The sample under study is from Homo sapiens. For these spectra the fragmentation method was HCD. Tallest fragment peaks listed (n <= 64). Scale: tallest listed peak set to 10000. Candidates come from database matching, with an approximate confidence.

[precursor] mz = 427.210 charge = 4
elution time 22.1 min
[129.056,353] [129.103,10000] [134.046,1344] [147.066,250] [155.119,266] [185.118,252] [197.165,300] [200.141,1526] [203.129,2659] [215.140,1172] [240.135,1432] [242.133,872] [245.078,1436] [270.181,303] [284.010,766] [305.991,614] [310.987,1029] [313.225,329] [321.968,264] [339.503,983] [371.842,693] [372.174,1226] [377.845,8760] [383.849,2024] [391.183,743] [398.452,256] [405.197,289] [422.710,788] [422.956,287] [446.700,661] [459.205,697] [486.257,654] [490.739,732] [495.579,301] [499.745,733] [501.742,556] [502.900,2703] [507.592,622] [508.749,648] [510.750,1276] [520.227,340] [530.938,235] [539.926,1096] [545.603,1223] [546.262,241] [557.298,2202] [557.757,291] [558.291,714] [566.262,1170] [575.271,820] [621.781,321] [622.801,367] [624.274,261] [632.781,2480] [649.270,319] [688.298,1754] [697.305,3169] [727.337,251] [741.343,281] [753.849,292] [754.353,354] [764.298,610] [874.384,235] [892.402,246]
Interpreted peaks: y1 +D 134.046, y3 +KE 391.183, y4 +E 520.227, y5 +E 649.270, y6 +D 764.298, y7 +K 892.402, y7++ 446.700, y8++ +K 510.750, y9++ +E 575.271, y9+++ 383.849, y10++ +D 632.781, y11++ +E 697.305, y12++ +I 753.849, y12+++ 502.900, y13+++ +K 545.603, b2 +AK 200.141, b3 +I 313.225, b5 +ED 557.298, y2-H2O 245.078, y7-H2O 874.384, y8-H2O++ 501.742, y9-H2O++ 566.262, y10-NH3++ 624.274, y11-H2O++ 688.298, prec-H2O++++ 422.710, prec-NH3++++ 422.956, internal KIED 486.257, y12++ M+1 754.353
Match: AKIEDEKKDEEKED
Estimated probability: 0.99
Mods: none
Formula: C70H116N18O31
Monoisotopic mass: 1704.8054 Da
Explained intensity: 43%
Bonds covered: 12 of 13
Source protein: Nucleosome assembly protein 1-like 1 (NAP1L1, P55209)
Position in protein: 150-163